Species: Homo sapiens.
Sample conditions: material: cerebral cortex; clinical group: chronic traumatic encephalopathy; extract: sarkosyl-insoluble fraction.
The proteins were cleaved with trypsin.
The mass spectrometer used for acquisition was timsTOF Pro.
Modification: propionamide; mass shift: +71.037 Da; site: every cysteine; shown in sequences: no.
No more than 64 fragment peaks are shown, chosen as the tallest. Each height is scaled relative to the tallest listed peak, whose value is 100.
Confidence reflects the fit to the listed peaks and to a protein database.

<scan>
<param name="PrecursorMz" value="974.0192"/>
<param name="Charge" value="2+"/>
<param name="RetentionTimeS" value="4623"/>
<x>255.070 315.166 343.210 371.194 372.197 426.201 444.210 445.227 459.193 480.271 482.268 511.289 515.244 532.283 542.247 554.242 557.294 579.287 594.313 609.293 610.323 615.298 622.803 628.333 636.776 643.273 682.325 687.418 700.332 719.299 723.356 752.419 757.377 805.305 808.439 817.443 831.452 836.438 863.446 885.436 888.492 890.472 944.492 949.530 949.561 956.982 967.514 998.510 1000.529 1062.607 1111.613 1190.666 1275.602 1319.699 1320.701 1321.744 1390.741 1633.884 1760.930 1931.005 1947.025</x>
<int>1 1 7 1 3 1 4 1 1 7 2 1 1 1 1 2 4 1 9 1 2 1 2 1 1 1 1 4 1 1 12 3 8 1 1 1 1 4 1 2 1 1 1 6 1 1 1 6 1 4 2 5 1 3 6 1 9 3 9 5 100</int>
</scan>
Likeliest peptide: SVQEIAEQLLLENHPAR
Assignment confidence: secure, 99%
Next best: none
Chemical formula: C84H139N25O28; Monoisotopic mass: 1946.0221 Da; Precursor error: +0.9 ppm; Intensity explained: 78%; Protein match: Dystonin (DST, Q03001); Residues whose order the peaks leave open: S1-V2, P15-R17
Matched peaks:
1947.025 → p
723.356 → y6
1760.930 → y15
1390.741 → y12
594.313 → y5
757.377 → b7
343.210 → y3
480.271 → y4
949.530 → y8
998.510 → b9
1190.666 → y10
557.294 → b5
444.210 → b4
836.438 → y7
1062.607 → y9
752.419 → y13(2+)
1319.699 → y11
885.436 → b8
1111.613 → b10
610.323 → b6-H2O
808.439 → y14-NH3(2+)
315.166 → b3
628.333 → b6
371.194 → int. QEI
426.201 → b4-H2O